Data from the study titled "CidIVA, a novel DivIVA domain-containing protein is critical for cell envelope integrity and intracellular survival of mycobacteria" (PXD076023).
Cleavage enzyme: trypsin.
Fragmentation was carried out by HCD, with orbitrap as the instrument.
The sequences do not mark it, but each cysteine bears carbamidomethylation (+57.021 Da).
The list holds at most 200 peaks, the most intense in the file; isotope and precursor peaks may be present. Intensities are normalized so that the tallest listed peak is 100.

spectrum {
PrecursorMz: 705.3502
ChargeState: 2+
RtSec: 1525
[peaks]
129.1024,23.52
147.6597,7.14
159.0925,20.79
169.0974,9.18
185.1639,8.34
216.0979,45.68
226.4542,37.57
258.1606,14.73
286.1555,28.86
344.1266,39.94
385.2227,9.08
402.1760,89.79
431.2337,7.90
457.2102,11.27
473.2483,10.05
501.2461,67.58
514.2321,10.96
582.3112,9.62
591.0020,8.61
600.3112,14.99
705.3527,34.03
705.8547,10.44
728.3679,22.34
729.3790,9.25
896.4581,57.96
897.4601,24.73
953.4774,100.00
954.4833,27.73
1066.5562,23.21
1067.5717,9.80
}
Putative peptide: DPMLGPAPAEGQAR (0.90)
Mods: none
Formula: C59H96N18O20S
Calculated mass: 1408.6769 Da
Mass error: +6.3 ppm
Intensity explained: 42%
Bonds covered: 5 of 13
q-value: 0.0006
Residues whose order the peaks leave open: D1-M3, P6-A7, P8-E10, G11-R14
Peak annotations:
- y4, 431.2337
- y7 +PAE, 728.3679
- y9 +PA, 896.4581
- y10 +G, 953.4774
- y11 +L, 1066.5562
- b3 +DPM, 344.1266
- b4 +L, 457.2102
- b5 +G, 514.2321
- PA internal, 169.0974
- y9 iso1, 897.4601
- y10 iso1, 954.4833